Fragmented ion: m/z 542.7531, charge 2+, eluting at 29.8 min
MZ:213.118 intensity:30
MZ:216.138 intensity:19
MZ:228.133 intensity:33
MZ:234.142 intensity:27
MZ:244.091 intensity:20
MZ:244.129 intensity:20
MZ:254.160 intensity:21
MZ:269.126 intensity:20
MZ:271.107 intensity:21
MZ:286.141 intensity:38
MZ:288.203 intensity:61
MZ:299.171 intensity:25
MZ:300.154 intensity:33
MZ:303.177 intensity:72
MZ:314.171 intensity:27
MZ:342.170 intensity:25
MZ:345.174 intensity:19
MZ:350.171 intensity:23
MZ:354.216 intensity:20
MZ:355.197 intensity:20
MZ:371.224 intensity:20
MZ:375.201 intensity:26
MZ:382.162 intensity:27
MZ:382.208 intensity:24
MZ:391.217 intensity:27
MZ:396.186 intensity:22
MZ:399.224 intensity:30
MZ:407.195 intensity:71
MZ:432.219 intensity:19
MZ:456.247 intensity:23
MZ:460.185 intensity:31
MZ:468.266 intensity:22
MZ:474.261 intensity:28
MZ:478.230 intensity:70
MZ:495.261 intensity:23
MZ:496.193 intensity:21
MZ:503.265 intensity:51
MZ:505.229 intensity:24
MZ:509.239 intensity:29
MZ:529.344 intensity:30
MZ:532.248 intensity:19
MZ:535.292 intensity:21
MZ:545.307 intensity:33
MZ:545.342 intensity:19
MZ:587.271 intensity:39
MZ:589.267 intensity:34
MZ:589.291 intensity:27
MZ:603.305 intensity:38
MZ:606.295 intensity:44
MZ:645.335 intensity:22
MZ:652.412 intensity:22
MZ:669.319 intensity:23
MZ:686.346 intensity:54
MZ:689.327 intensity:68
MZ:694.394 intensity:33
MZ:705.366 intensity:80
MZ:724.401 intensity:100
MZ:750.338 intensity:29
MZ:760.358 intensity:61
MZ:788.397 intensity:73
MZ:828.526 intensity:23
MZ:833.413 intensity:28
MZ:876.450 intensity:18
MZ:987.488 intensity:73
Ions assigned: 705.366 [y6], 407.195 [y3], 478.230 [y4], 606.295 [y5], 589.267 [b5-H2O]
Suggested sequence: DTYVQAMEK [90%]
Modified residues: none
Formula: C46H73N11O17S
Monoisotopic mass: 1083.4907 Da
Precursor error: +0.9 ppm
Residues whose order the peaks leave open: D1-Y3, M7-K9

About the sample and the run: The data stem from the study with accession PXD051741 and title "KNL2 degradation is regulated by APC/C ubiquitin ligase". The sample under study is from Arabidopsis thaliana. Recorded for this sample: extract: IgG bead affinity purification, in-gel tryptic digest. Cleavage enzyme: trypsin. Which instrument? maXis.